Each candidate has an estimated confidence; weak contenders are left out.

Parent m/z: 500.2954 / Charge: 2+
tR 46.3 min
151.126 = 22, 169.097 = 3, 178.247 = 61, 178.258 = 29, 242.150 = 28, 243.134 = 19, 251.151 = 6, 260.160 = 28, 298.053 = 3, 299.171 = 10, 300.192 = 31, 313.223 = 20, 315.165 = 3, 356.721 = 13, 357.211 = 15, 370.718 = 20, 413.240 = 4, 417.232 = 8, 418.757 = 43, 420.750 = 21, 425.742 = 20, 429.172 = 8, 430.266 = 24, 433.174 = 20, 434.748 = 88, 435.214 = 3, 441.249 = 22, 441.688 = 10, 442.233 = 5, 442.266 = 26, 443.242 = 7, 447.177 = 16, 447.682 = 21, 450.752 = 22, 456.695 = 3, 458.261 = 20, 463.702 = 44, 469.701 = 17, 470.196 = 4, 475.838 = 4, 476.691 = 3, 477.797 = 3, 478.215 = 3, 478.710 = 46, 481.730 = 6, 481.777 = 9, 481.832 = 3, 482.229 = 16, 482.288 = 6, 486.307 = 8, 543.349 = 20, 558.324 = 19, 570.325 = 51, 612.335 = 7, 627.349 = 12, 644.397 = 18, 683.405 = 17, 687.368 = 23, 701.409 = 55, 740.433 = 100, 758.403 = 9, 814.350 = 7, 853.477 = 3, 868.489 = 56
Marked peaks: 260.16 y2 +QL, 430.27 y4 +GI, 558.32 y6 +GA, 687.37 y7 +E, 758.40 y8 +A, 313.22 b3 +KLA, 442.27 b4 +E, 570.33 b6 +GA, 627.35 b7 +G, 740.43 b8 +I, 370.72 b8^2, 868.49 b9 +Q, 434.75 b9^2, 242.15 y2-H2O, 243.13 y2-NH3, 413.24 y4-NH3, 853.48 y9-H2O, 425.74 b9-H2O^2, 299.17 GIQ internal
What it could be:
1. KLAEGAGIQL - 0.99
Mods: none; Error: +0.2 ppm; Bonds covered: 7 of 9; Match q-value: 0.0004; From protein: Probable RNA-binding protein 23 (RBM23, Q86U06); Residues: 372-381; Species: Homo sapiens; Measured neutral mass: 998.576 Da

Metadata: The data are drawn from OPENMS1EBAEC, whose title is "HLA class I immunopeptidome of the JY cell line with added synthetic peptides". The sample originates from Homo sapiens. Sample details: strain: JY cell line. Digestion: none; peptides measured without protease treatment. Fragmented using CID.